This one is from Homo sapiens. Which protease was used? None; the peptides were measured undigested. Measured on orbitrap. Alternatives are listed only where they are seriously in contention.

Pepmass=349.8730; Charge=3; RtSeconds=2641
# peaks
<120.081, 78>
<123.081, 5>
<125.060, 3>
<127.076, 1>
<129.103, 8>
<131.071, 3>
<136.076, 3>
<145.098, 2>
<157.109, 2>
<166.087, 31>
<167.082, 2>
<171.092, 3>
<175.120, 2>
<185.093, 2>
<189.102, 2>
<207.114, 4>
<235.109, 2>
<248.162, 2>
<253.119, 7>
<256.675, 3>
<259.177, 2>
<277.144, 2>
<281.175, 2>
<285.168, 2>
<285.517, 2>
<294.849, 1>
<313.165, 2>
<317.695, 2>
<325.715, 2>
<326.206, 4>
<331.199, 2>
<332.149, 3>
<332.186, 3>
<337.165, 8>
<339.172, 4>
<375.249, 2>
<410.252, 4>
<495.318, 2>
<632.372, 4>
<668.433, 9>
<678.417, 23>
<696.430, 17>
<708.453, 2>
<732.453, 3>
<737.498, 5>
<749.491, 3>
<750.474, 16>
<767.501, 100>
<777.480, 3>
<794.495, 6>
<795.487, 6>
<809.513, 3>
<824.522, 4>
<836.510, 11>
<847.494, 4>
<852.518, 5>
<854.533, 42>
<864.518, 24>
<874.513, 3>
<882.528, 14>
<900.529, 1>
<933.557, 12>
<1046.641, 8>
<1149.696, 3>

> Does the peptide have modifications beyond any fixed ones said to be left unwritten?
No reportable modification.

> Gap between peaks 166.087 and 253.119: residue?
Gap: 87.032 | Match: serine (S) | Residue mass: 87.032

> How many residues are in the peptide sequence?
9 residues long.

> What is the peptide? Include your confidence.
RAKRPSVSF, probability 99%

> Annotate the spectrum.
120.081,imm. F
854.533,a8
166.087,y1
864.518,b8-H2O
678.417,b6-H2O
696.430,b6
882.528,b8
668.433,a6
253.119,y2
256.675,b4++
777.480,b7-H2O
248.162,b4-NH3++
495.318,b4-NH3
235.109,y2-H2O